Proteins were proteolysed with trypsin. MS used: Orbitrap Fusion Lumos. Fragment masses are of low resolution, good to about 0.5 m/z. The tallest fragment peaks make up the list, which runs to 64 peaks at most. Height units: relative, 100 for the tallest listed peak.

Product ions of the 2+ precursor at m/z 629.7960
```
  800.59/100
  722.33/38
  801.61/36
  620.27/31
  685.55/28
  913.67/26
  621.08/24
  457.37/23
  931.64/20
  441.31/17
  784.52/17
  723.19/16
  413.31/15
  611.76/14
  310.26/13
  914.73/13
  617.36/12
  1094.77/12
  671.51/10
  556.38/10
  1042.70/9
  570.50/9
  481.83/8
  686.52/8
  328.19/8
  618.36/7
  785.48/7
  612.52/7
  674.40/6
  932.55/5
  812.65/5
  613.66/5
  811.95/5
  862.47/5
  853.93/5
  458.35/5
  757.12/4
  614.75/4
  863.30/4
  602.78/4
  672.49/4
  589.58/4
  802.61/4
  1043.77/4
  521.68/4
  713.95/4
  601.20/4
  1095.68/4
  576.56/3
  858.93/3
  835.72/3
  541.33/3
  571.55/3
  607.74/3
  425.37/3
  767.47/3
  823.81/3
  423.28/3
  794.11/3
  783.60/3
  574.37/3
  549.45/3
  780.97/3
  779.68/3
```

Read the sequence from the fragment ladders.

From precursor m/z 629.7960 and charge 2+, the neutral mass comes to 1257.577 Da.

Reading the y ions from the C-terminus, with water plus a proton (19.018) as the start:
y2 310.26: +291.24 = possibly K/Q + Y
y3 457.37: +147.11 = F
y4 570.50: +113.13 = L/I
y5 685.55: +115.05 = D
y6 800.59: +115.04 = D
y7 913.67: +113.08 = L/I
y8 1042.70: +129.03 = E
MH+ - last y ion: 215.88 = possibly C + L/I, or D + T, or E + S

So far the sequence reads <gap 215.88>ELDDLF<gap 291.24>, with masses in place of the unread parts. Leu and Ile weigh the same, so both are written L.

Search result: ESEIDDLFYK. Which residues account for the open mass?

215.88 = ES (calculated 216.075)
291.24 = YK (calculated 291.158)
Calculated mass 1257.576 Da; observed 1257.577 Da.

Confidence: very high, 99%
Ions assigned:
y2+ +YK 310.26
y3+ +F 457.37
y4+ +L 570.50
y5+ +D 685.55
y6+ +D 800.59
y7+ +I 913.67
y8+ +E 1042.70
b5+ 574.37
y6-NH3+ 783.60
b3-H2O+ 328.19
b4-H2O+ 441.31
b5-H2O+ 556.38
b6-H2O+ 671.51
b7-H2O+ 784.52
b8-H2O+ 931.64
y3+ iso1 458.35
y4+ iso1 571.55
b6-H2O+ iso1 672.49
y5+ iso1 686.52
b7-H2O+ iso1 785.48
y6+ iso1 801.61
y7+ iso1 914.73
b8-H2O+ iso1 932.55
y8+ iso1 1043.77